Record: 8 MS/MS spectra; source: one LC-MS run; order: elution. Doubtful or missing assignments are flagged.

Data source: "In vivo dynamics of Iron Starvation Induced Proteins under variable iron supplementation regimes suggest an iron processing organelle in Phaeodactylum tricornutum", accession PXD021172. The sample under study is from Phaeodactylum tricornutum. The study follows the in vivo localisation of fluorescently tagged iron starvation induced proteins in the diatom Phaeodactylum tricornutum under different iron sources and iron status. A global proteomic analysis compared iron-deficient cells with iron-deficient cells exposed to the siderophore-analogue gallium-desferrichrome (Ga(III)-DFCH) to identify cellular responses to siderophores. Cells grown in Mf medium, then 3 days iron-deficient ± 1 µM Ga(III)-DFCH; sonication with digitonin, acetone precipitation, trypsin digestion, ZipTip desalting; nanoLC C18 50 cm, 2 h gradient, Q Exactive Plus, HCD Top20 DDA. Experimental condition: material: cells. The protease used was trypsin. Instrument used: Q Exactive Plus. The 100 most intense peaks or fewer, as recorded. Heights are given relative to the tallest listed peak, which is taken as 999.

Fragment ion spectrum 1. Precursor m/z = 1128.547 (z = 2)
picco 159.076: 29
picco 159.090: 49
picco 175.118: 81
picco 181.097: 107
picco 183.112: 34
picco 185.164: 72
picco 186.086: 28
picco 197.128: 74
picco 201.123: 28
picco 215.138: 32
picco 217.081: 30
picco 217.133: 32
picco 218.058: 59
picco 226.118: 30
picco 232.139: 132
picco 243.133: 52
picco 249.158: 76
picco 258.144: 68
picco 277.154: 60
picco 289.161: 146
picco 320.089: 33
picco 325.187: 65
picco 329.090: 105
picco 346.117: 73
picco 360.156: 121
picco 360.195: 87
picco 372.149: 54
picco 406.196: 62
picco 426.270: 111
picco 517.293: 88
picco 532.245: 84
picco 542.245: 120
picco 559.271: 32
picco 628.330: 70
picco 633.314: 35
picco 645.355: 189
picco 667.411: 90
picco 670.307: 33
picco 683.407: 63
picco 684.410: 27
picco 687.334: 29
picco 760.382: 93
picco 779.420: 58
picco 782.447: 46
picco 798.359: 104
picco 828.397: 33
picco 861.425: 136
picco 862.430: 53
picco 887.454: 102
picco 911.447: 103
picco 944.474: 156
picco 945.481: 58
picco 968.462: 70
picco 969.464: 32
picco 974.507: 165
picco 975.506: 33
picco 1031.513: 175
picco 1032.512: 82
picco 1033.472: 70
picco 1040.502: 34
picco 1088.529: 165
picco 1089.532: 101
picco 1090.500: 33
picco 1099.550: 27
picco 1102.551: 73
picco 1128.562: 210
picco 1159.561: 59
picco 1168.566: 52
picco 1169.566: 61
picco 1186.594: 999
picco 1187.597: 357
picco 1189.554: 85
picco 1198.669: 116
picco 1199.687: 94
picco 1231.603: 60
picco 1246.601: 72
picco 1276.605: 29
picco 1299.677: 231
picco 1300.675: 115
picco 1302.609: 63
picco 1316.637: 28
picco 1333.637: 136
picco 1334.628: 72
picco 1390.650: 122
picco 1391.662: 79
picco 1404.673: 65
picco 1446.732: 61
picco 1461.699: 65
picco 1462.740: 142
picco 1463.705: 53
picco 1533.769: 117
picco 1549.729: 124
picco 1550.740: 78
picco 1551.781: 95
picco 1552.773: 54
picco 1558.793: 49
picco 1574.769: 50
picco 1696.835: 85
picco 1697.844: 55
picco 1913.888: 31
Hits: no peptide assigned

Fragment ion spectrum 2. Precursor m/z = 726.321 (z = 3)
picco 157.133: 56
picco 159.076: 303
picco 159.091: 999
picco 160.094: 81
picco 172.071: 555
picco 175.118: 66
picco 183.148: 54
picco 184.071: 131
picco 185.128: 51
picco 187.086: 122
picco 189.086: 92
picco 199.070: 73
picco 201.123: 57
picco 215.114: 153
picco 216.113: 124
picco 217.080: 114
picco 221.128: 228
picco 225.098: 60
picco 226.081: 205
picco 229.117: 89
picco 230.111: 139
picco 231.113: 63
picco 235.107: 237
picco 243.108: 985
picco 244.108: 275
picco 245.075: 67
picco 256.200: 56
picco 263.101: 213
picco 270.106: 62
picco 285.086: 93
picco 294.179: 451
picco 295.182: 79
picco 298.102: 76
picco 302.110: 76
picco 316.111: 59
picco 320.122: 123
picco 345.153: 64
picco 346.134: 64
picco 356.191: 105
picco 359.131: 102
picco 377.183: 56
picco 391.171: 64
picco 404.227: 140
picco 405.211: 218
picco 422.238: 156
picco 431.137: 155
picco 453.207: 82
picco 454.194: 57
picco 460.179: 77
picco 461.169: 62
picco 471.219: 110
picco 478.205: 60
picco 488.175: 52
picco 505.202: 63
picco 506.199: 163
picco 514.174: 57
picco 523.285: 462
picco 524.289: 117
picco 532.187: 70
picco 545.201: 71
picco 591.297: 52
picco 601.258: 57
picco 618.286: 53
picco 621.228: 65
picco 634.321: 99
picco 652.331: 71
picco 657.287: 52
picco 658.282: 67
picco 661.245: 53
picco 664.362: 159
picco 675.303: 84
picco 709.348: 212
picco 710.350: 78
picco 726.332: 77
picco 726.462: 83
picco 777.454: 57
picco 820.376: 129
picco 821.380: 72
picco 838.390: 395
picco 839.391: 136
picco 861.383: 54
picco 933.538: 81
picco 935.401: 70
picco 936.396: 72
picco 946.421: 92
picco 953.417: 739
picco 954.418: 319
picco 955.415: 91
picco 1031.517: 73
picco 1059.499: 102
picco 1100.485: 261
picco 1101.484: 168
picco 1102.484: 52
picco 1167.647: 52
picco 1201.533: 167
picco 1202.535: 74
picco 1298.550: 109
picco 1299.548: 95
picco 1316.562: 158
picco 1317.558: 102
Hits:
#1 NGAIDFGWDTFDEE[Carbamidomethyl]TQFK - 35%
#2 NGAIDFGWDTFDE[Carbamidomethyl]ETQFK - 35%
Matched peaks, assuming the first:
* 157.133 = internal-AI-CO
* 159.091 = imm(W)
* 160.094 = imm(W) 13C
* 172.071 = b2
* 185.128 = internal-AI
* 189.086 = internal-DT-CO
* 199.070 = internal-DT-H2O
* 201.123 = internal-ID-CO
* 215.114 = a3
* 216.113 = internal-GW-CO
* 217.080 = internal-DT
* 225.098 = b3-H2O
* 226.081 = b3-NH3
* 229.117 = internal-ID
* 230.111 = internal-TQ
* 235.107 = internal-DF-CO
* 243.108 = b3
* 244.108 = internal-GW
* 245.075 = internal-DE
* 263.101 = internal-DF
* 294.179 = y2
* 295.182 = y2 13C
* 298.102 = internal-EE[Carbamidomethyl]-H2O
* 302.110 = internal-WD
* 316.111 = internal-EE[Carbamidomethyl]
* 320.122 = internal-DFG
* 356.191 = b4
* 359.131 = internal-GWD
* 377.183 = internal-TQF
* 404.227 = y3-H2O
* 405.211 = y3-NH3
* 422.238 = y3
* 431.137 = internal-DEE[Carbamidomethyl]
* 453.207 = b5-H2O
* 454.194 = b5-NH3
* 460.179 = internal-GWDT
* 471.219 = b5
* 506.199 = internal-DFGW
* 523.285 = y4
* 524.289 = y4 13C
* 532.187 = internal-DEE[Carbamidomethyl]T
* 601.258 = b6-NH3
* 618.286 = b6
* 658.282 = b7-NH3
* 675.303 = b7
* 709.348 = y5
* 710.350 = y5 13C
* 820.376 = y6-H2O
* 821.380 = y6-H2O 13C
* 838.390 = y6
* 839.391 = y6 13C
* 861.383 = b8
* 935.401 = y7-H2O
* 936.396 = y7-NH3
* 953.417 = y7
* 954.418 = y7 13C
* 955.415 = y7 13C2
* 1100.485 = y8
* 1101.484 = y8 13C
* 1102.484 = y8 13C2
* 1201.533 = y9
* 1202.535 = y9 13C
* 1298.550 = y10-H2O
* 1299.548 = y10-H2O 13C
* 1316.562 = y10
* 1317.558 = y10 13C

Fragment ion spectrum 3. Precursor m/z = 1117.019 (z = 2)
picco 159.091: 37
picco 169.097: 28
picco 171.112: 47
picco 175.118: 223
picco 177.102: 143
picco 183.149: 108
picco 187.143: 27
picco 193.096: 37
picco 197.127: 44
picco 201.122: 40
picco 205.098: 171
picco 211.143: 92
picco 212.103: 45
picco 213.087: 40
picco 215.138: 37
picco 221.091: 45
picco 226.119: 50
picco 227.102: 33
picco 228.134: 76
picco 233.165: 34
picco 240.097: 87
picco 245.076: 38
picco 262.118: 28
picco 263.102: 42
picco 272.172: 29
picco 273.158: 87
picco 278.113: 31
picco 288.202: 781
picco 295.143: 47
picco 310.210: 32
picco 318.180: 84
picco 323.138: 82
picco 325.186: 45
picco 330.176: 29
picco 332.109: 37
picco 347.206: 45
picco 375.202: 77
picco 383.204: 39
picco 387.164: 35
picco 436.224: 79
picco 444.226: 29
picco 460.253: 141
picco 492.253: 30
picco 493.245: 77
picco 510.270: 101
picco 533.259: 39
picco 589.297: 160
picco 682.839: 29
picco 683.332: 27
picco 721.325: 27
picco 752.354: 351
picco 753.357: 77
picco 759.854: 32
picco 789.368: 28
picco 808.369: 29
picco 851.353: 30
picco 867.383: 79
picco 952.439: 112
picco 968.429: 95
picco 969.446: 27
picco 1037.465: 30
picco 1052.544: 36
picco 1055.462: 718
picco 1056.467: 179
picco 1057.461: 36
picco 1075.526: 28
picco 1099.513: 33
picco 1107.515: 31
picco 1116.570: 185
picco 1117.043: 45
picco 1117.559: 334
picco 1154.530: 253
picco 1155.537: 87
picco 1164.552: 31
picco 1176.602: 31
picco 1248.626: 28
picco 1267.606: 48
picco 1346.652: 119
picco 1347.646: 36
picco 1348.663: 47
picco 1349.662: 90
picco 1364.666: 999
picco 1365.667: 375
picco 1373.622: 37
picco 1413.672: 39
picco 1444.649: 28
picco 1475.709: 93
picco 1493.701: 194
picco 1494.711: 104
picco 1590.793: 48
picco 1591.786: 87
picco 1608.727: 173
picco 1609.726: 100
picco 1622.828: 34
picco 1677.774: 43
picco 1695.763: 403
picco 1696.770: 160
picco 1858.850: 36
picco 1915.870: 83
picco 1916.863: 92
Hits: unassigned

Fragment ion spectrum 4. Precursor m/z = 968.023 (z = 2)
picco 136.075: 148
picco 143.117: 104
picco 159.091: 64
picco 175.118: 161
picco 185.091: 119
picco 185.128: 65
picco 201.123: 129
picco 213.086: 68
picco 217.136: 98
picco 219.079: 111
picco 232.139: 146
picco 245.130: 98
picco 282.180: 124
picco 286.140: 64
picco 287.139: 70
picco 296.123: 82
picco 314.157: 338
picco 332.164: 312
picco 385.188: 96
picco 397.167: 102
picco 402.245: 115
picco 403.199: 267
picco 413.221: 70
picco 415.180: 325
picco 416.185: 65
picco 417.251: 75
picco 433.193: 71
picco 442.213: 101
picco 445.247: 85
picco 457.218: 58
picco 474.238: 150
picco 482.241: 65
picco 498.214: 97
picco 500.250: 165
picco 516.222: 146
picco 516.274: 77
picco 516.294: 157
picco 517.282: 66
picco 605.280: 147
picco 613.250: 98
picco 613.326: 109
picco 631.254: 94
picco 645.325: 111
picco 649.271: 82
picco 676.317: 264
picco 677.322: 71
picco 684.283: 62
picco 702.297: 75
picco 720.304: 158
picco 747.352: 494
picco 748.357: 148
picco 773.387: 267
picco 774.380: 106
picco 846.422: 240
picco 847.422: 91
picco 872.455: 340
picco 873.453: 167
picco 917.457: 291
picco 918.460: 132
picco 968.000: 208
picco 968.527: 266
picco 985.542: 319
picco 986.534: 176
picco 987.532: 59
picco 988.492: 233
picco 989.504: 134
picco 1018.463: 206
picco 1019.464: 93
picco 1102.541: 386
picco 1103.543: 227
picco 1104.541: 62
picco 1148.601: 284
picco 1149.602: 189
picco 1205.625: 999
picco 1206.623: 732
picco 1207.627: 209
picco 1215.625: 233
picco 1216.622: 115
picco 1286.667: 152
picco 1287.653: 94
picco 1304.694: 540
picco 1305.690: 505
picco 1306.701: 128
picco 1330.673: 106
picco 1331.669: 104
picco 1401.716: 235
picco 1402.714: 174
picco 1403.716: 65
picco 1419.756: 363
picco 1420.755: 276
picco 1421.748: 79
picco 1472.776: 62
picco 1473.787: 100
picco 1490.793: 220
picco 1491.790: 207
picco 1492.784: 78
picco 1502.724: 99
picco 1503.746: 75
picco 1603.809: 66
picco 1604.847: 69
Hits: no reliable match

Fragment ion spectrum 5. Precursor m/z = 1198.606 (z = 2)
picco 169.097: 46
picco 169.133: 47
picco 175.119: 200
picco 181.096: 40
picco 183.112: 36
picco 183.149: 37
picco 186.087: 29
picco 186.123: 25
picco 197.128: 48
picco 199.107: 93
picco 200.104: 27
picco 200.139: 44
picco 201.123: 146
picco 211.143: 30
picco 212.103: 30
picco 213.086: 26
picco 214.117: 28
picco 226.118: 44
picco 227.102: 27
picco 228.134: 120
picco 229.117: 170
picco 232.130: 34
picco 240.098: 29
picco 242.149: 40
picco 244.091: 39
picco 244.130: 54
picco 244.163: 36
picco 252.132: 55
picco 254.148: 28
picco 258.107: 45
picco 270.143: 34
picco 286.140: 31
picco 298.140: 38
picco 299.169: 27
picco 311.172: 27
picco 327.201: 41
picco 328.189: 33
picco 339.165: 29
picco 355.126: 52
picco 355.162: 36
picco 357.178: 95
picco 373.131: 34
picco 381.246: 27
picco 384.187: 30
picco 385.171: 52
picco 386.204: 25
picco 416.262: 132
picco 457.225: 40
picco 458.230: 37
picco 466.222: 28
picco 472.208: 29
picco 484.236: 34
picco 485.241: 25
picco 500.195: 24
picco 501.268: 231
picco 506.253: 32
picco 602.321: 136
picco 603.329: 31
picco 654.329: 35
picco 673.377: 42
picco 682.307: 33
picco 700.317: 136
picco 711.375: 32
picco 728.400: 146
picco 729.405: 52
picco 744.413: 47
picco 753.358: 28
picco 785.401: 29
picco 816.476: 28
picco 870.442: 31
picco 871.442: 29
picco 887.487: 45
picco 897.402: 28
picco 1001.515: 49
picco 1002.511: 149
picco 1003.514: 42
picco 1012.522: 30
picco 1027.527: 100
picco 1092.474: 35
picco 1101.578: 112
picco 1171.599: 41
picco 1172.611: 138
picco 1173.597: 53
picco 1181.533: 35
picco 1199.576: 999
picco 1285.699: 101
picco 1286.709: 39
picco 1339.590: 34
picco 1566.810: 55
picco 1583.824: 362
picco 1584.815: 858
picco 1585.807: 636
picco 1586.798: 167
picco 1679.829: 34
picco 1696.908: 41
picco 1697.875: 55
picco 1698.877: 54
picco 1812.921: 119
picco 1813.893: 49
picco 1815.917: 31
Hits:
#1 INVEQDLPSDLAVQ[Deamidated]EAAWGLAR - 95%
Matched peaks:
* 175.119 = y1
* 200.139 = a2
* 228.134 = b2
* 242.149 = internal-GLA
* 327.201 = b3
* 339.165 = internal-VEQ-H2O
* 357.178 = internal-VEQ
* 416.262 = y4
* 472.208 = internal-VEQD
* 673.377 = y6
* 682.307 = b6-NH3
* 744.413 = y7
* 1002.511 = y9
* 1003.514 = y9 13C
* 1101.578 = y10
* 1172.611 = y11
* 1285.699 = y12
* 1286.709 = y12 13C
* 1566.810 = y15-H2O
* 1584.815 = y15
* 1585.807 = y15 13C
* 1586.798 = y15 13C2
* 1697.875 = y16
* 1698.877 = y16 13C
* 1812.921 = y17

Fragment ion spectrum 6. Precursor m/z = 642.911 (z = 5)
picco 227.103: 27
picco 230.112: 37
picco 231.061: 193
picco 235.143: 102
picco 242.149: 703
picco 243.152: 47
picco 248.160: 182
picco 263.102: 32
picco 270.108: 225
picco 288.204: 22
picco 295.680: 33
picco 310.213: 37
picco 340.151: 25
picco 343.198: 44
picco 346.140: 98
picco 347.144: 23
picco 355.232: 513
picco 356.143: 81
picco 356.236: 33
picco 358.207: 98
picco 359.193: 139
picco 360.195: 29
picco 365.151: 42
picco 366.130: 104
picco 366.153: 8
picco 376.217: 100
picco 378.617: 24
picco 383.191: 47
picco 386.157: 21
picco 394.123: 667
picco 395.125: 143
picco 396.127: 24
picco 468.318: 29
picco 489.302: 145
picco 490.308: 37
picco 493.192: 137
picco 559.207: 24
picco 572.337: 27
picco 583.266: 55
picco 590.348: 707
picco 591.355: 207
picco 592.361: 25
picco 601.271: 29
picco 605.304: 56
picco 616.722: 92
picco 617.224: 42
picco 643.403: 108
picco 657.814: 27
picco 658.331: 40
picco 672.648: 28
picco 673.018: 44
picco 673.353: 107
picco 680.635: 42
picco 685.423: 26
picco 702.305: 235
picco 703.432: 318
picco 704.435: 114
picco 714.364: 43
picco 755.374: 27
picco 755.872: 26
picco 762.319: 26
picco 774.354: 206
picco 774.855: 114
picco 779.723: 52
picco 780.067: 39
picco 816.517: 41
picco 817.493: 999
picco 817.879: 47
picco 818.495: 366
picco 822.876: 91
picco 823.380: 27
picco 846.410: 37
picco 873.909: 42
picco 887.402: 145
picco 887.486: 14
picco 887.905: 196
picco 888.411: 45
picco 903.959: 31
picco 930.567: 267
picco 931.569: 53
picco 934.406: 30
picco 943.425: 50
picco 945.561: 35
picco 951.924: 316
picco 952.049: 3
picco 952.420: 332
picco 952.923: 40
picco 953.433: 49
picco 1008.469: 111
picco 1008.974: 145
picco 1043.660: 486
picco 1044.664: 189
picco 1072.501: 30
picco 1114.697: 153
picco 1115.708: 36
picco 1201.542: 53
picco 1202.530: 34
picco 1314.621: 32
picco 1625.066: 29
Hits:
#1 DDYVPGDLGFDPLGLKPSDPEELITLQTK with a calcium ion in place of two protons (+37.947 Da) (unlocalised) - 40%
Matched peaks:
* 231.061 = b2
* 248.160 = y2
* 270.108 = internal-PGD
* 295.680 = y5++
* 343.198 = internal-TLQ
* 358.207 = y3-H2O
* 359.193 = y3-NH3
* 360.195 = y3-NH3 13C
* 366.130 = a3
* 376.217 = y3
* 383.191 = internal-PGDL
* 394.123 = b3
* 395.125 = b3 13C
* 396.127 = b3 13C2
* 489.302 = y4
* 490.308 = y4 13C
* 493.192 = b4
* 572.337 = y5-H2O
* 590.348 = y5
* 591.355 = y5 13C
* 592.361 = y5 13C2
* 605.304 = y10++
* 673.018 = y18+++
* 685.423 = y6-H2O
* 703.432 = y6
* 704.435 = y6 13C
* 816.517 = y7
* 903.959 = y16++
* 945.561 = y8

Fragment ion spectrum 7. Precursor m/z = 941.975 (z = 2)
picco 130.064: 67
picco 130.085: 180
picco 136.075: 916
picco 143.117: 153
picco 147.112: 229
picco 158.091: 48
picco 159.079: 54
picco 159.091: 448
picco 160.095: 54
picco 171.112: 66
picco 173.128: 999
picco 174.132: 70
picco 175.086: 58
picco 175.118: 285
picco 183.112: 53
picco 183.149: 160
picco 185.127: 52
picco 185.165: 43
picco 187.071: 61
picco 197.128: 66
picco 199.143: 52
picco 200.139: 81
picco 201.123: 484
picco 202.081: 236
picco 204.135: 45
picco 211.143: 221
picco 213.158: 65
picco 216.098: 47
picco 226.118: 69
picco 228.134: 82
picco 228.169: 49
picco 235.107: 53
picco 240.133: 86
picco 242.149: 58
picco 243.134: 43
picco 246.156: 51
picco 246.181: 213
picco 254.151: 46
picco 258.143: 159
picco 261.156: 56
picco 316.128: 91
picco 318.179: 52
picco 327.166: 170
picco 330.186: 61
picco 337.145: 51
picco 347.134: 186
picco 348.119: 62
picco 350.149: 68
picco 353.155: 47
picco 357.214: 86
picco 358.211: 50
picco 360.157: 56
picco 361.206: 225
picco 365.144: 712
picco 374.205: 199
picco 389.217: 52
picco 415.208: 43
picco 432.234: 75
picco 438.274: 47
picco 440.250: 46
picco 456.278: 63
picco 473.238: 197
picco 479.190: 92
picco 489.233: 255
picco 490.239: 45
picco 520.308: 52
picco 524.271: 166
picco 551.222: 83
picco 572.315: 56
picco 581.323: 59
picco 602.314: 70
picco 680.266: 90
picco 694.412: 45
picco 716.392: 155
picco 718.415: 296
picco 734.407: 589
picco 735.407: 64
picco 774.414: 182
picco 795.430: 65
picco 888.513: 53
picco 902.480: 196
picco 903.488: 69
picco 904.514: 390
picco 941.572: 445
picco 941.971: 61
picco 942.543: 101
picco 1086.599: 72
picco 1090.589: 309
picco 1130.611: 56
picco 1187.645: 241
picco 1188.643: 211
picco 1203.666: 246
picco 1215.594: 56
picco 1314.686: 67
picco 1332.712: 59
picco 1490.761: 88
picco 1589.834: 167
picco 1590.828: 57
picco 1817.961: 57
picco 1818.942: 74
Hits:
#1 NSYWELWGLP[Oxidation]LFDVK - 35%
Matched peaks:
* 130.085 = y1-NH3
* 136.075 = imm(Y)
* 143.117 = internal-GL-CO
* 147.112 = y1
* 159.091 = imm(W)
* 160.095 = imm(W) 13C
* 171.112 = internal-GL
* 202.081 = b2
* 228.169 = y2-H2O
* 243.134 = internal-EL
* 246.181 = y2
* 316.128 = internal-WE
* 337.145 = a3
* 347.134 = b3-H2O
* 348.119 = b3-NH3
* 350.149 = internal-YW
* 361.206 = y3
* 365.144 = b3
* 374.205 = internal-P[Oxidation]LF
* 479.190 = internal-YWE
* 489.233 = internal-P[Oxidation]LFD
* 490.239 = internal-P[Oxidation]LFD 13C
* 551.222 = b4
* 680.266 = b5
* 716.392 = y6-H2O
* 734.407 = y6
* 735.407 = y6 13C
* 904.514 = y8
* 941.971 = precursor++
* 1090.589 = y9
* 1203.666 = y10
* 1332.712 = y11

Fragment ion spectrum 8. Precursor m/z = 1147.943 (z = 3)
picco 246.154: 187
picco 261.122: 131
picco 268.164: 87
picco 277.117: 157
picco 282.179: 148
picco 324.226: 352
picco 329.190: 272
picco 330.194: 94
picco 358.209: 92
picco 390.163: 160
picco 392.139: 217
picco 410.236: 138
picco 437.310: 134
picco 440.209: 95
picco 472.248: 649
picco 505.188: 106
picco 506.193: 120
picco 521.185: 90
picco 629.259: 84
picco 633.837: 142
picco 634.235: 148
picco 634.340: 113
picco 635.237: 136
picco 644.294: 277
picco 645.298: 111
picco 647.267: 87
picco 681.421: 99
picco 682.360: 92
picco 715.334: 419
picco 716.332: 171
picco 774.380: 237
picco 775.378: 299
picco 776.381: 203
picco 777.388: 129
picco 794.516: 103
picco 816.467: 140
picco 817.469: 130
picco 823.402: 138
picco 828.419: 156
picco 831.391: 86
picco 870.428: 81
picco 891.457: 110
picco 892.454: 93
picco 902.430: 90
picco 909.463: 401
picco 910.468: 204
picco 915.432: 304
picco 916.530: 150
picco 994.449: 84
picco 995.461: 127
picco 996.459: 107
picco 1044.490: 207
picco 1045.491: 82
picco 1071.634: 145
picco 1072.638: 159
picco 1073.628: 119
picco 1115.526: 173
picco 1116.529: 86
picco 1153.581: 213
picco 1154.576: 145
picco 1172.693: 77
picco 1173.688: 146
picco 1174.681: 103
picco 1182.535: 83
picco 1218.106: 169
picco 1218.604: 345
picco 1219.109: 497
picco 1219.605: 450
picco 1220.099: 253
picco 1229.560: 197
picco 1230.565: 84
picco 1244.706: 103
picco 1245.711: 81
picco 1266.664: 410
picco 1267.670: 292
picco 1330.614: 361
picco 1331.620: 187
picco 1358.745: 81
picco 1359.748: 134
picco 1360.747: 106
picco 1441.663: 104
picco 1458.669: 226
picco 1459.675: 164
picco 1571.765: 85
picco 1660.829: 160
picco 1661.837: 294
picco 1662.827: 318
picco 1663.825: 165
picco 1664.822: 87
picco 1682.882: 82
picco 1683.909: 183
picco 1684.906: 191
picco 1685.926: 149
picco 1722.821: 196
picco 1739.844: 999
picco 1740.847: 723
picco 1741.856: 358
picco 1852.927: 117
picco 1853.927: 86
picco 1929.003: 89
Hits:
#1 LVDNPLDAAPFLPLLLPALQTNAESIAD[Carbamidomethyl]PEAR - 90%
Matched peaks:
* 246.154 = y2
* 282.179 = internal-LPA
* 324.226 = internal-LPL
* 358.209 = internal-PFL
* 410.236 = internal-PALQ
* 437.310 = internal-LPLL
* 440.209 = internal-DNPL
* 472.248 = y4
* 644.294 = y5
* 645.298 = y5 13C
* 715.334 = y6
* 716.332 = y6 13C
* 828.419 = y7
* 870.428 = y16++
* 891.457 = b9-H2O
* 892.454 = b9-H2O 13C
* 909.463 = b9
* 910.468 = b9 13C
* 1044.490 = y9
* 1045.491 = y9 13C
* 1115.526 = y10
* 1116.529 = y10 13C
* 1153.581 = b11
* 1154.576 = b11 13C
* 1229.560 = y11
* 1230.565 = y11 13C
* 1266.664 = b12
* 1267.670 = b12 13C
* 1330.614 = y12
* 1331.620 = y12 13C
* 1441.663 = y13-NH3
* 1458.669 = y13
* 1459.675 = y13 13C
* 1571.765 = y14
* 1722.821 = y16-NH3
* 1739.844 = y16
* 1740.847 = y16 13C
* 1741.856 = y16 13C2
* 1852.927 = y17
* 1853.927 = y17 13C